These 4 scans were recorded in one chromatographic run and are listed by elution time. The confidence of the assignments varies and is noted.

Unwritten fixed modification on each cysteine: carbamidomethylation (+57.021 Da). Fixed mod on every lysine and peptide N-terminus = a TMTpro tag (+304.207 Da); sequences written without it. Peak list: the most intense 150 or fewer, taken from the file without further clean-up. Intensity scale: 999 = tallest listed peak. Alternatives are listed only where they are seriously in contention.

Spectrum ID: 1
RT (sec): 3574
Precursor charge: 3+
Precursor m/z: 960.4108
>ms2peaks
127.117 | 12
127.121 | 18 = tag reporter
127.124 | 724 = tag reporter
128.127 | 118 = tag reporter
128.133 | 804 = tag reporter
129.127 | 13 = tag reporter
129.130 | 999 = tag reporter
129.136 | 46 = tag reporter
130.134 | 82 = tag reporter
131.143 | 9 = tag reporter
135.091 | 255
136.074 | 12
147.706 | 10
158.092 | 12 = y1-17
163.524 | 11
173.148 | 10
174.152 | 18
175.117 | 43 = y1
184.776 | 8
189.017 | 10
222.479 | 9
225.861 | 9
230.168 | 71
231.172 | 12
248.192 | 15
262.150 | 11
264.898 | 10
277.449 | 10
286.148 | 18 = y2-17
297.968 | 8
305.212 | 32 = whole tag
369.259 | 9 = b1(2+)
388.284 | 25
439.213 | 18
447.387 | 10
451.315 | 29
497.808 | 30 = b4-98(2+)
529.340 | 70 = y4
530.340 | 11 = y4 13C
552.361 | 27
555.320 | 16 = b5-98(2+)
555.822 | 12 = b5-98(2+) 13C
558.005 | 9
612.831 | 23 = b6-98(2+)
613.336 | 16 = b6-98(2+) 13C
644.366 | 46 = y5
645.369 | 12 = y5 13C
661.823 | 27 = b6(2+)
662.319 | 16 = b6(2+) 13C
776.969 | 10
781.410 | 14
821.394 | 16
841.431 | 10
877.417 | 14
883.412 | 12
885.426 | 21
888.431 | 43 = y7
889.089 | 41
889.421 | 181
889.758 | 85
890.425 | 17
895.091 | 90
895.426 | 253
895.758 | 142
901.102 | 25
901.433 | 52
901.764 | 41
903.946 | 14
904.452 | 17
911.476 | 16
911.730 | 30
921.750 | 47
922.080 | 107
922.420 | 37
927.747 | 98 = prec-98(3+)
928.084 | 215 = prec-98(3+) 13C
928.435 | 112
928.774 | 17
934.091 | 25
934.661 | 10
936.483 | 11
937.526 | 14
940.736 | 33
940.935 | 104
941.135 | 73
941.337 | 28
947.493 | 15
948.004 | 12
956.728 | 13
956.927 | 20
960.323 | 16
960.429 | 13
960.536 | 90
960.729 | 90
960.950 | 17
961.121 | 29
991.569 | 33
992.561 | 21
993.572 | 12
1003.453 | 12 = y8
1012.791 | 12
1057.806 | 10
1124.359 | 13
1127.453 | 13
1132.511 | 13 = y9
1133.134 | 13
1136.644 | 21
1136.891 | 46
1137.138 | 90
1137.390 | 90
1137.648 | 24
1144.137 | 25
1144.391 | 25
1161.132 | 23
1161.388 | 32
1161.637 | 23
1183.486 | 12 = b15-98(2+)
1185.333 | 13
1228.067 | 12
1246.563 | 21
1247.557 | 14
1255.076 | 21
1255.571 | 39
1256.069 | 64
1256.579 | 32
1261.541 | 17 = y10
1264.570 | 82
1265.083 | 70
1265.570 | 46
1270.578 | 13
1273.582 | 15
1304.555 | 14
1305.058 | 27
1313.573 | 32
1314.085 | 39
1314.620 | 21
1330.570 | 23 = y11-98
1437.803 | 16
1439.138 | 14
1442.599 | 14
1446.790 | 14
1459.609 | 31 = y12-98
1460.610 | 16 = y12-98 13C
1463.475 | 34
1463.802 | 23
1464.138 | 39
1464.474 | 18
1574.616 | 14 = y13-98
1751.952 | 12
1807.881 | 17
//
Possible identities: {"KTSS(ph)DDES(ph)EEDEDDLLQR": "55%", "KTS(ph)SDDES(ph)EEDEDDLLQR": "30%", "KT(ph)SSDDES(ph)EEDEDDLLQR": "10%"}
Localization is not certain.
Species: Homo sapiens
Precursor neutral mass: 2878.211 Da

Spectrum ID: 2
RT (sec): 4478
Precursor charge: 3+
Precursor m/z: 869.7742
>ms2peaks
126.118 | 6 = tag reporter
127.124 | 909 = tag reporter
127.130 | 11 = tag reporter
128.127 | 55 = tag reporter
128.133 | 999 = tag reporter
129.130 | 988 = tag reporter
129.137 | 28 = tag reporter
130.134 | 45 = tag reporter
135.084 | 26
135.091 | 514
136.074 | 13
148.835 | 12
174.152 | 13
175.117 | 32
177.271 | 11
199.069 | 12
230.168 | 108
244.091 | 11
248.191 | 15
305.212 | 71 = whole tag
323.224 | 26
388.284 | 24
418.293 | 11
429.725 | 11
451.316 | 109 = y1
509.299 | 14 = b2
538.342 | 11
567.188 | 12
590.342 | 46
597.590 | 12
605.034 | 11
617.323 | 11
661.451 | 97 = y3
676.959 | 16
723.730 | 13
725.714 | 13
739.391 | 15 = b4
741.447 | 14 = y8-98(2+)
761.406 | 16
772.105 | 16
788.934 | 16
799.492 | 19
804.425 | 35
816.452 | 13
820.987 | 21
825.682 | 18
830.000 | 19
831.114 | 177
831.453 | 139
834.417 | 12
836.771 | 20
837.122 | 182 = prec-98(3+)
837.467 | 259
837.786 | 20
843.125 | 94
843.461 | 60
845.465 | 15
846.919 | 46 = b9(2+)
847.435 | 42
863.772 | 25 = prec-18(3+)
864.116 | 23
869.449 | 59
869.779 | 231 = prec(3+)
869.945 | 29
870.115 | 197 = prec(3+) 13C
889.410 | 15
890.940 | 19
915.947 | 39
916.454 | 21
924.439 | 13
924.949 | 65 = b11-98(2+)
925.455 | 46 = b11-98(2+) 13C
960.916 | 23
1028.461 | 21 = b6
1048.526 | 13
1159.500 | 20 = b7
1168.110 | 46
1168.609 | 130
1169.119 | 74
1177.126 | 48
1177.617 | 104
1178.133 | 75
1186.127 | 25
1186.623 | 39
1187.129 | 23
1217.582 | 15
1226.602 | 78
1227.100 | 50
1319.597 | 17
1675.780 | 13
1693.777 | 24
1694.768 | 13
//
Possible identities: {"GFTECEMTKSS(ph)PLK": "90%", "GFTECEMTKS(ph)SPLK": "10%"}
Localization is not certain.
Modified residues: phosphorylation on S11
Species: Homo sapiens
Precursor neutral mass: 2606.301 Da

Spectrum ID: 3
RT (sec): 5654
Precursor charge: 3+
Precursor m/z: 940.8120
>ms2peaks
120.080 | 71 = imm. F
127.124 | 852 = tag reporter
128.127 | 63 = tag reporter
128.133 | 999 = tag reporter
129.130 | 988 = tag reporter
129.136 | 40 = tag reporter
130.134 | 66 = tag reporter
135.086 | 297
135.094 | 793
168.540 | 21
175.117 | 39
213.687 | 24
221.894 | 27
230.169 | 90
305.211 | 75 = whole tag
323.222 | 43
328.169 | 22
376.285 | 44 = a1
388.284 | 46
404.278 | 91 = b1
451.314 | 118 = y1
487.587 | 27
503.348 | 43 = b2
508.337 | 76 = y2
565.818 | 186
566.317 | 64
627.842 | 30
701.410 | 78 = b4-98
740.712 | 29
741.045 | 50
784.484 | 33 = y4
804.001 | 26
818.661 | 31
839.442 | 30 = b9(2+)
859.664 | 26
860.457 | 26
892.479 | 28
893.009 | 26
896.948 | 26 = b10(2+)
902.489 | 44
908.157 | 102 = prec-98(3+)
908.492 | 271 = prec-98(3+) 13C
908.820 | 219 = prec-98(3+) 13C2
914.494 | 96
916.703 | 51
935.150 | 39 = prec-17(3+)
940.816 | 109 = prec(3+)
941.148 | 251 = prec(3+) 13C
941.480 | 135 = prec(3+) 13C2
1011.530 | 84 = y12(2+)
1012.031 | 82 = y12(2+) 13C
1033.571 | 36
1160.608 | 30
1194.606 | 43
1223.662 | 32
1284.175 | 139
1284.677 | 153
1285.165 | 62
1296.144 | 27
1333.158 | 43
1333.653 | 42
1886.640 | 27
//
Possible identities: {"VVES(ph)PDFSKDEDYLGK": "99%"}
Modified residues: phosphorylation on S4
Species: Homo sapiens
Precursor neutral mass: 2819.414 Da

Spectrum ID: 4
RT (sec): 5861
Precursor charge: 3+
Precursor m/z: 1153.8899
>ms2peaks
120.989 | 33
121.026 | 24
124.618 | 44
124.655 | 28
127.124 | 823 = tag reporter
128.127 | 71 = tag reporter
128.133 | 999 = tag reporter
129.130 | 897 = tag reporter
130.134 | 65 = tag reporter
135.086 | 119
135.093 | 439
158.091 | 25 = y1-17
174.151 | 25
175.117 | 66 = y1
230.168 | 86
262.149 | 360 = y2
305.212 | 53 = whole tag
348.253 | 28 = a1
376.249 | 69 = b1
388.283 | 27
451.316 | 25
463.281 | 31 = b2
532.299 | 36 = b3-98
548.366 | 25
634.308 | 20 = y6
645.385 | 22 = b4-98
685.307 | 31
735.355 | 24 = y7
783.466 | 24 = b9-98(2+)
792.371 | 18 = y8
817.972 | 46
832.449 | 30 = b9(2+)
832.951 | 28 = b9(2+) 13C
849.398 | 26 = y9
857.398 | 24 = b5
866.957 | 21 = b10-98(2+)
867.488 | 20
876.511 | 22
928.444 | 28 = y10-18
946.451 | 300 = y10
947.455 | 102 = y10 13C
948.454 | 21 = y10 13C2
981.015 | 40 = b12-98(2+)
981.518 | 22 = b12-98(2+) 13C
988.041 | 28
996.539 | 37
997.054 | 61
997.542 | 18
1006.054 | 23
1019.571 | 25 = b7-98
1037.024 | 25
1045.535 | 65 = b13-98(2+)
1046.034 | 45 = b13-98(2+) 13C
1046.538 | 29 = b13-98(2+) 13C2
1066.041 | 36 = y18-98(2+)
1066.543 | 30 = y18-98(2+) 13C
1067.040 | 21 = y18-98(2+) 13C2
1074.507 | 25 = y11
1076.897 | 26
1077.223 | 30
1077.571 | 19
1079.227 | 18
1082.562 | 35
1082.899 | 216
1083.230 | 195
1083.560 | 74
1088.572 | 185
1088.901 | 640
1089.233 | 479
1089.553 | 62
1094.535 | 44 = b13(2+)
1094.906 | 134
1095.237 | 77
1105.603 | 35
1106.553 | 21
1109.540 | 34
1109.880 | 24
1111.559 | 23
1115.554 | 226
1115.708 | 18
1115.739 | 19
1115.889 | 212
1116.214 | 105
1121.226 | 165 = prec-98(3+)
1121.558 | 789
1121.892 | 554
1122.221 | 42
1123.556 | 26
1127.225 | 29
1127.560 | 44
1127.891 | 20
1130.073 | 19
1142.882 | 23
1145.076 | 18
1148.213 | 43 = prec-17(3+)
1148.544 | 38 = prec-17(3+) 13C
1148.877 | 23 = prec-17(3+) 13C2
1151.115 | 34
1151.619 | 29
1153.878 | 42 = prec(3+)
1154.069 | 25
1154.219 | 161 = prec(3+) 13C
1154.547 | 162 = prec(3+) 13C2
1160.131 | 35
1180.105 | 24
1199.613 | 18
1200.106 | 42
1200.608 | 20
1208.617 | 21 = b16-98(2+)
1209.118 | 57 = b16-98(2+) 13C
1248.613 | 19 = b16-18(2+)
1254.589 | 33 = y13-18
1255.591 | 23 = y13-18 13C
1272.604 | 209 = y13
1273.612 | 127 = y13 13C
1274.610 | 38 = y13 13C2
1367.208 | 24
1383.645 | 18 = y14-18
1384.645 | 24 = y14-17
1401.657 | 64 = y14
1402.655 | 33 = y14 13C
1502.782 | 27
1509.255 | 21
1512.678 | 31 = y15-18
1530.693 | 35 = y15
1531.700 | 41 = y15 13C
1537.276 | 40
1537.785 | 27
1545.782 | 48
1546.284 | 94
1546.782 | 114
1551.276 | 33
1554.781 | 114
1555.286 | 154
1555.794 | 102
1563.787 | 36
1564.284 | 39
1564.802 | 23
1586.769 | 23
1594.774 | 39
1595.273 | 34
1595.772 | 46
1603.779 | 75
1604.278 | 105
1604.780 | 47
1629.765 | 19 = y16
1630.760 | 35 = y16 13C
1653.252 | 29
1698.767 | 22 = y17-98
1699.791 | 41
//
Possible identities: {"ASS(ph)LNFLNKS(ph)VEEPTQPGGTGLSDSR": "95%"}
Modified residues: phosphorylation on S3 and phosphorylation on S10
Species: Homo sapiens
Precursor neutral mass: 3458.648 Da

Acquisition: Organisms in this study: Homo sapiens and Bos taurus. Recorded for this sample: strain: Expi293; material: cell line tryptic peptides; treatment: pooled quench conditions; extract: phosphopeptide enriched (Zr IMAC); pooled channels: Tris, hydroxylamine, methylamine quench. The proteins were cleaved with trypsin. MS2 spectra: HCD, acquired on Orbitrap Ascend.